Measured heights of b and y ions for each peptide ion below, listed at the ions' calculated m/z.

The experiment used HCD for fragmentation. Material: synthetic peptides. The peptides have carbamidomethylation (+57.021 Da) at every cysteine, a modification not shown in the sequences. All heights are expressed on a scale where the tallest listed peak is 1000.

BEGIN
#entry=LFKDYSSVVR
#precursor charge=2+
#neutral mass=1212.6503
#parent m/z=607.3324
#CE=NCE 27
m/z|RelativeIntensity|Ion
175.12|90|y1+
261.16|113|b2+
389.25|25|b3+
460.29|57|y4+
477.26|1000|y8++
504.28|124|b4+
547.32|140|y5+
550.79|414|y9++
667.34|42|b5+
710.38|278|y6+
825.41|716|y7+
953.51|424|y8+
1039.55|18|b9+
1100.57|46|y9+
END

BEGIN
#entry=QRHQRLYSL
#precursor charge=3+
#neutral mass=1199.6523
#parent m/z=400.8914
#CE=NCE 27
m/z|RelativeIntensity|Ion
110.07|39|H immonium
132.10|536|y1+
211.62|42|b3++
219.13|260|y2+
285.17|63|b2+
353.70|338|b5++
410.24|287|b6++
422.23|56|b3+
458.75|33|y7++
491.77|784|b7++
535.29|1000|b8++
536.80|51|y8++
651.38|54|y5+
779.44|65|y6+
916.50|17|y7+
END

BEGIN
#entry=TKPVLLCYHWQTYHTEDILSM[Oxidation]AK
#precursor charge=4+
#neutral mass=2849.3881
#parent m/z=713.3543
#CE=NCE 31
m/z|RelativeIntensity|Ion
147.11|266|y1+
218.15|155|y2+
230.15|1000|b2+
365.19|113|y3+
452.22|234|y4+
565.30|196|y5+
580.78|153|y10++
662.32|47|y11++
678.39|193|y6+
712.84|56|y12++
713.87|569|b11++
733.66|45|y17+++
771.35|103|y18+++
776.87|55|y13++
793.41|186|y7+
809.05|355|y19+++
829.41|85|b20+++
842.07|89|y20+++
869.91|151|y14++
874.42|706|y21+++
914.45|42|b14++
922.46|182|y8+
938.44|149|y15++
1019.97|100|y16++
1023.50|247|y9+
1029.50|105|b16++
1099.99|177|y17++
1156.53|165|y18++
1160.56|109|y10+
1213.07|116|y19++
1323.62|44|y11+
1424.67|50|y12+
END

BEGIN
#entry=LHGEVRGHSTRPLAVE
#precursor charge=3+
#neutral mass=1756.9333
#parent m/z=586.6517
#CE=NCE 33
m/z|RelativeIntensity|Ion
148.06|55|y1+
247.13|16|y2+
251.15|235|b2+
308.17|12|b3+
437.21|6|b4+
443.74|4|b8++
487.25|4|b9++
505.27|5|y9++
528.30|17|y5+
611.84|6|y11++
615.83|8|b11++
661.37|117|y12++
720.89|8|b13++
725.89|50|y13++
749.41|15|b7+
754.40|1000|y14++
756.41|40|b14++
785.45|7|y7+
805.95|23|b15++
822.93|85|y15++
872.48|16|y8+
1009.54|6|y9+
1066.56|13|y10+
END

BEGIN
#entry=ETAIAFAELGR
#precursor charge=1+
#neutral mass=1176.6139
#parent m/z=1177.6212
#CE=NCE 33
m/z|RelativeIntensity|Ion
175.12|650|y1+
231.10|60|b2+
232.14|176|y2+
302.13|598|b3+
345.22|1000|y3+
415.22|323|b4+
474.27|167|y4+
486.26|394|b5+
545.30|202|y5+
633.32|234|b6+
692.37|150|y6+
704.36|197|b7+
763.41|161|y7+
833.40|195|b8+
876.49|81|y8+
946.49|54|b9+
947.53|98|y9+
1003.51|17|b10+
1048.58|464|y10+
END

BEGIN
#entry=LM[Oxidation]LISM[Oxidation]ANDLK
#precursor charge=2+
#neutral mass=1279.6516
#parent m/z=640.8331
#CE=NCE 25
m/z|RelativeIntensity|Ion
147.11|72|y1+
260.20|130|y2+
261.13|905|b2+
374.21|692|b3+
397.69|8|y7++
454.23|7|y8++
487.29|197|b4+
489.27|54|y4+
510.77|45|y9++
560.30|82|y5+
574.33|25|b5+
584.29|221|y10++
707.34|103|y6+
721.36|16|b6+
792.40|18|b7+
794.37|873|y7+
906.44|12|b8+
907.46|506|y8+
1020.54|1000|y9+
1134.55|14|b10+
1167.57|26|y10+
END

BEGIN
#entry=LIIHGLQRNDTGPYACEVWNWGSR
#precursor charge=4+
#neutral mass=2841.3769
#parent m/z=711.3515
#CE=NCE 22
m/z|RelativeIntensity|Ion
175.12|28|y1+
227.18|23|b2+
253.13|20|y4++
262.15|50|y2+
310.15|25|y5++
319.17|240|y3+
403.19|227|y6++
452.72|113|y7++
472.60|20|b13+++
477.32|17|b4+
505.25|303|y4+
517.25|24|y8++
526.95|32|b14+++
550.63|177|b15+++
580.83|14|b10++
597.26|88|y9++
603.97|31|b16+++
619.29|495|y5+
631.35|14|b11++
632.78|15|y10++
646.99|142|b17+++
659.86|107|b12++
680.01|57|b18+++
708.39|21|b13++
742.04|89|b19+++
780.05|20|b20+++
789.36|22|y20+++
789.92|385|b14++
805.37|1000|y6+
825.44|660|b15++
842.08|59|b21+++
904.44|240|y7+
905.46|319|b16++
969.98|742|b17++
1019.51|518|b18++
1033.48|109|y8+
1112.55|33|b19++
1169.57|59|b20++
1193.52|16|y9+
END

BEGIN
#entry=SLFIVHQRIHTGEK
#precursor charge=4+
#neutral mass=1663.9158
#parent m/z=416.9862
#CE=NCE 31
m/z|RelativeIntensity|Ion
147.11|338|y1+
201.12|285|b2+
333.18|58|y3+
369.20|140|y9+++
402.22|73|y10+++
434.22|155|y4+
439.92|146|y11+++
484.77|147|y8++
488.94|159|y12+++
553.30|537|y9++
560.34|69|b5+
602.83|1000|y10++
659.37|225|y11++
968.53|54|y8+
END

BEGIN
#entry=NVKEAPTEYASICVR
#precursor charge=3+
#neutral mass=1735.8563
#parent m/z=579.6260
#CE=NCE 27
m/z|RelativeIntensity|Ion
175.12|50|y1+
214.12|93|b2+
274.15|28|y4++
274.19|35|y2+
317.67|25|y5++
320.18|29|b6++
353.19|37|y6++
370.70|31|b7++
434.22|285|y3+
434.72|43|y7++
435.22|198|b8++
471.26|22|b4+
516.75|101|b9++
542.29|153|b5+
547.30|228|y4+
552.27|52|b10++
595.79|25|b11++
598.29|24|y10++
633.81|9|y11++
634.33|1000|y5+
705.37|626|y6+
740.39|93|b7+
762.38|53|y13++
868.43|283|y7+
869.44|739|b8+
997.48|47|y8+
1032.50|54|b9+
1098.52|14|y9+
1103.54|14|b10+
1190.57|8|b11+
END